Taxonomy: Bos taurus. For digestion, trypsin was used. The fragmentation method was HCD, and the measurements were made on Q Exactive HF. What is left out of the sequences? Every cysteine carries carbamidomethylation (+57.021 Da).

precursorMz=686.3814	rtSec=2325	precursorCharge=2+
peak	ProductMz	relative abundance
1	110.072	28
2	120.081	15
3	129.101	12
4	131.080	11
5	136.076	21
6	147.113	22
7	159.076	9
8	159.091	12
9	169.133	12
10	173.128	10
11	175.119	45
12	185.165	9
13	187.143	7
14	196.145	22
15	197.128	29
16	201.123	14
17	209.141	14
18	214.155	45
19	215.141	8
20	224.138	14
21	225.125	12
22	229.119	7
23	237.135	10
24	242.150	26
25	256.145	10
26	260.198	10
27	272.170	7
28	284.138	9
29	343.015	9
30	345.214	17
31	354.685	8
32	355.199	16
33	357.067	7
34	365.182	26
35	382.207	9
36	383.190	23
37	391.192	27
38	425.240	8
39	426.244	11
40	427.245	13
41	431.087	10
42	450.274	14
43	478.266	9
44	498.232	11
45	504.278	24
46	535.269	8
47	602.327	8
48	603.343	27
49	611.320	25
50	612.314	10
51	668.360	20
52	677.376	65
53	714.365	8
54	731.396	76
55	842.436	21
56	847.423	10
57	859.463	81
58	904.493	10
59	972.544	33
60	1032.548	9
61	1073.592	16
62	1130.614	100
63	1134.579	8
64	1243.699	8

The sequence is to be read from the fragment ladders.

Charge 2+ and m/z 686.3814 put the neutral mass of the precursor at 1370.748 Da.

y series read C-terminus first; origin at water plus a proton (19.018):
y1 175.119: +156.101 = R
y3 391.192: +216.073 = perhaps D + T, or E + S (order unknown)
y4 504.278: +113.086 = L/I
y5 603.343: +99.065 = V
y6 731.396: +128.053 = Q
y7 859.463: +128.067 = Q
y8 972.544: +113.081 = L/I
y9 1073.592: +101.048 = T
y10 1130.614: +57.022 = G
y11 1243.699: +113.085 = L/I
From: last y ion; to: whole peptide (MH+); difference: 128.06 = Q

Sequence with mass gaps: QLGTLQQVL<216.073>R. Leu and Ile weigh the same, so both are written L.

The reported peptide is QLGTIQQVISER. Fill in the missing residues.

216.073 = SE (calculated 216.075)
Calculated mass 1370.752 Da; observed 1370.748 Da.

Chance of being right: 99%
Peaks accounted for: 131.080 (GT-CO internal), 159.076 (GT internal), 173.128 (IS-CO internal), 175.119 (y1), 187.143 (TI-CO internal), 197.128 (TI-H2O internal), 201.123 (IS internal), 214.155 (a2), 215.141 (TI internal), 224.138 (b2-H2O), 225.125 (b2-NH3), 242.150 (b2), 382.207 (b4-H2O), 383.190 (b4-NH3), 391.192 (y3), 478.266 (y8-NH3^2+), 504.278 (y4), 603.343 (y5), 677.376 (precursor-H2O^2+), 731.396 (y6), 842.436 (y7-NH3), 859.463 (y7), 972.544 (y8), 1073.592 (y9), 1130.614 (y10), 1243.699 (y11)